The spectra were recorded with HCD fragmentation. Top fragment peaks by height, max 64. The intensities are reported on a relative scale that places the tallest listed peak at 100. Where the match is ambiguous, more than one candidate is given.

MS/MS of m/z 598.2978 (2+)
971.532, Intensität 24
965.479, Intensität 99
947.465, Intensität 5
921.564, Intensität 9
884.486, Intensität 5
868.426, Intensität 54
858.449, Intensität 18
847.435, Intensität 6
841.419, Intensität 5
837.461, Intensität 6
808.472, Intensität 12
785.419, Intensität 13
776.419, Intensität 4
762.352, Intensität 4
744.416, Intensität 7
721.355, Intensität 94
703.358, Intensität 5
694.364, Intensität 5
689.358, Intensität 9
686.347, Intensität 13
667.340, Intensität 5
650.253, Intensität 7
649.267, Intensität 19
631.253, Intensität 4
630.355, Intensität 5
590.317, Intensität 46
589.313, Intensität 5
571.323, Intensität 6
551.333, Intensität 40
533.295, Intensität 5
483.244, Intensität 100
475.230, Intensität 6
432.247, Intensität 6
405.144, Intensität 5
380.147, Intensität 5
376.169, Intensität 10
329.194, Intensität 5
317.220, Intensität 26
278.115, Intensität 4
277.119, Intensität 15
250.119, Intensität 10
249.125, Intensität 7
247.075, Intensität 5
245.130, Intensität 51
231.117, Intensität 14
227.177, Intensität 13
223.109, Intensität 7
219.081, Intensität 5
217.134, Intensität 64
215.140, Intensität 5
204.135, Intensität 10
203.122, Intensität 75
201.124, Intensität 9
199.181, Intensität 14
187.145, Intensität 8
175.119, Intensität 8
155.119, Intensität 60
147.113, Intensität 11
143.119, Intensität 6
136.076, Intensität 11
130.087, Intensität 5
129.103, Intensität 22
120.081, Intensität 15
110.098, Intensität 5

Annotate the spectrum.
147.113 → y1 +K
204.135 → y2 +G
317.220 → y3 +L
432.247 → y4 +D
533.295 → y5 +T
590.317 → y6 +G
721.355 → y7 +M
868.426 → y8 +F
965.479 → y9 +P
483.244 → y9++
231.117 → b2 +VM
129.103 → y1-H2O
130.087 → y1-NH3
947.465 → y9-H2O
203.122 → a2
217.134 → int(PF-CO)
245.130 → int(PF)
376.169 → int(MPF)
405.144 → int(MGTD)
649.267 → int(PFMGTD)
120.081 → imm. F

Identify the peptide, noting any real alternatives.
1. VMPFMGTDLGK (99%)